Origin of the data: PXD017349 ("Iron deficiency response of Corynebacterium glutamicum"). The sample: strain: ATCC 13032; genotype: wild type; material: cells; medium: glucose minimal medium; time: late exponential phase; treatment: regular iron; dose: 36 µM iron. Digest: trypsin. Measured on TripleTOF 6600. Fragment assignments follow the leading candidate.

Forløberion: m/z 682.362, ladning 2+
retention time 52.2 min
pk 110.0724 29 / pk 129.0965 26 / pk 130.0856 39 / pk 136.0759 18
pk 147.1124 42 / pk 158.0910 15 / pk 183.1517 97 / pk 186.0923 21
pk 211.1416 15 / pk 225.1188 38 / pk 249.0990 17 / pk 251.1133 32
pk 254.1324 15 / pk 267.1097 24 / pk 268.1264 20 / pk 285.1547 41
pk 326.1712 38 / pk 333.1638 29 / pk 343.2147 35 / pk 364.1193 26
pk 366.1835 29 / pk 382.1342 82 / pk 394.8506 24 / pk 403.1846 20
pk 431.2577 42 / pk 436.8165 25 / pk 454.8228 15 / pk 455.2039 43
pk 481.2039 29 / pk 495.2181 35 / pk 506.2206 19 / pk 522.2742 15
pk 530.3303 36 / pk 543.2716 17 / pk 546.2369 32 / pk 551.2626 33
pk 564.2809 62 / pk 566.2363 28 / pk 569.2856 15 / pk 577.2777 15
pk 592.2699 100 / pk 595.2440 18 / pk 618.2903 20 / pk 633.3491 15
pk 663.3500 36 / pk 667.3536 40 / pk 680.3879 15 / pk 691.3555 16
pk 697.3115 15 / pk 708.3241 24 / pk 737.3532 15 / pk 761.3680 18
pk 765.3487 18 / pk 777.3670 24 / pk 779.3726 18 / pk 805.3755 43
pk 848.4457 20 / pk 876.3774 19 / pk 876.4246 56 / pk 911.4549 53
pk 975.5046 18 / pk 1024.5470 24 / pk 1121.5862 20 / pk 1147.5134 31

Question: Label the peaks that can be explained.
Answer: 911.45 = y8; 147.11 = y1; 431.26 = y4; 130.09 = y1-NH3; 530.33 = y5; 551.26 = b10-NH3++; 110.07 = imm(H); 1024.55 = y9; 1121.59 = y10

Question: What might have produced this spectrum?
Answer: (ac)-SLPIDEHVNAVK
Chance of being right: 99%